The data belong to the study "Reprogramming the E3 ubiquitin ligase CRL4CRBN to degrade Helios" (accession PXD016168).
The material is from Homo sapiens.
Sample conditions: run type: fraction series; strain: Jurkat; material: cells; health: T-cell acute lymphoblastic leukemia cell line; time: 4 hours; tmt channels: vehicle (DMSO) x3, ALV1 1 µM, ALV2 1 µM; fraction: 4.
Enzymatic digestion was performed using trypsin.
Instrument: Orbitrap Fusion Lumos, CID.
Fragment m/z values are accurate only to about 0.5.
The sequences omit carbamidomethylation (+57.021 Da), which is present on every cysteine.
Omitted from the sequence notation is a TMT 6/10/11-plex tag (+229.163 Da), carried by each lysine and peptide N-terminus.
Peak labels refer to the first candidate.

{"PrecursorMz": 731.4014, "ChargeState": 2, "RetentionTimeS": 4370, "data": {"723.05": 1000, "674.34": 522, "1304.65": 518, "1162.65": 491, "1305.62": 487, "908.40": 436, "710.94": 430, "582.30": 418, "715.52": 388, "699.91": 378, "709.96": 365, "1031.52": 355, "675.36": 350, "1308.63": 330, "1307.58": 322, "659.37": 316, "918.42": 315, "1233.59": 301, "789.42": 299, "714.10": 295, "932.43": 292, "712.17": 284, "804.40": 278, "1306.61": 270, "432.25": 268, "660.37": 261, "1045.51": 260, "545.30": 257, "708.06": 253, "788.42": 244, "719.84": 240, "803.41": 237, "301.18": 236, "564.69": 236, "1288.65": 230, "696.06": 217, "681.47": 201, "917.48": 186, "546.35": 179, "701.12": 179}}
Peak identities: 659.37 is y6, 788.42 is y7 +E, 917.48 is y8 +E, 301.18 is b1 +A, 432.25 is b2 +M, 545.30 is b3 +L, 674.34 is b4 +E, 803.41 is b5 +E
First choice: AMLEEQLTAAR 99%
Mods: only the fixed ones
Precursor error: +1.5 ppm
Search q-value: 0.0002
Species: Homo sapiens
Observed mass: 1460.788 Da
Stretches of unproven order: Q6-R11